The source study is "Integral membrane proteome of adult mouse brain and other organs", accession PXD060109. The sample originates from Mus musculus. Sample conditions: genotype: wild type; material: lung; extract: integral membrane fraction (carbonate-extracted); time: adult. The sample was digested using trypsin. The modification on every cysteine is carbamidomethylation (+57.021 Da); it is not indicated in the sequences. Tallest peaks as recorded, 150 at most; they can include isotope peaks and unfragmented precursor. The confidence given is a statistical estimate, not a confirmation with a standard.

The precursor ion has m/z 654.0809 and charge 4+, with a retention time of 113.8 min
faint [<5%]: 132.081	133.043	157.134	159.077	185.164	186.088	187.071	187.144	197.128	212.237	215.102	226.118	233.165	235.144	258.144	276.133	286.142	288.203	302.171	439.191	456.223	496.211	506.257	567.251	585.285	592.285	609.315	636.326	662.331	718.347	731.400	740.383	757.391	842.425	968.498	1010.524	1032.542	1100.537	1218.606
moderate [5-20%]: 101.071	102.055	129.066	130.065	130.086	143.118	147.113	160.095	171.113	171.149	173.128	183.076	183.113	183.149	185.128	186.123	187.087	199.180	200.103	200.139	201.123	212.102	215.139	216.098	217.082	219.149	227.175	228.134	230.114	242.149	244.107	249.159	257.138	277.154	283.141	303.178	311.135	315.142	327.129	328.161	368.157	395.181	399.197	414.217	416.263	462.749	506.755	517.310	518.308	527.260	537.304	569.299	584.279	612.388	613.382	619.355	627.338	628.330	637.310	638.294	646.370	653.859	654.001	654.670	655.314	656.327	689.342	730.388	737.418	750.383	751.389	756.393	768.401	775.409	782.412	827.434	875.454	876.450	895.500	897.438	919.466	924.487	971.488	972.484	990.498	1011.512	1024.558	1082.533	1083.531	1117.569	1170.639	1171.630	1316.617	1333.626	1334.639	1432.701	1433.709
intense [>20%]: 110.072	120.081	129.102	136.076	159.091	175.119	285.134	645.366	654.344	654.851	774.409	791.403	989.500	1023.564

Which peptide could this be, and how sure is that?
1. AQGAAQGAIWGAVVDTQNTEQTLQR, secure

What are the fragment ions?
{"175.119": "y1 +R", "303.178": "y2 +Q", "416.263": "y3 +L", "517.310": "y4 +T", "645.366": "y5 +Q", "774.409": "y6 +E", "875.454": "y7 +T", "989.500": "y8 +N", "1117.569": "y9 +Q", "1218.606": "y10 +T", "1333.626": "y11 +D", "1432.701": "y12 +V", "200.103": "b2 +AQ", "328.161": "b4 +GA", "399.197": "b5 +A", "527.260": "b6 +Q", "584.279": "b7 +G", "768.401": "b9 +AI", "1011.512": "b11 +WG", "1082.533": "b12 +A", "628.330": "y5-NH3", "756.393": "y6-H2O", "971.488": "y8-H2O", "972.484": "y8-NH3", "1100.537": "y9-NH3", "1316.617": "y11-NH3", "183.076": "b2-NH3", "311.135": "b4-NH3", "567.251": "b7-NH3", "637.310": "b8-H2O", "638.294": "b8-NH3", "750.383": "b9-H2O", "228.134": "internal-GAV", "242.149": "internal-GAI", "315.142": "internal-WGA", "101.071": "Imm-Q", "102.055": "Imm-E", "159.091": "Imm-W", "160.095": "Imm-W M+1", "585.285": "b7 M+1", "646.370": "y5 M+1", "751.389": "b9-H2O M+1", "757.391": "y6-H2O M+1", "775.409": "y6 M+1", "876.450": "y7 M+1", "990.498": "y8 M+1", "1083.531": "b12 M+1", "1334.639": "y11 M+1", "1433.709": "y12 M+1"}
Probable second peptide in the scan: HFQIYPFSLR, 2+, precursor 654.35. Ions: b2 285.134, y2 288.203, y5 619.355, b5 689.342, y7 895.500, y8 1023.564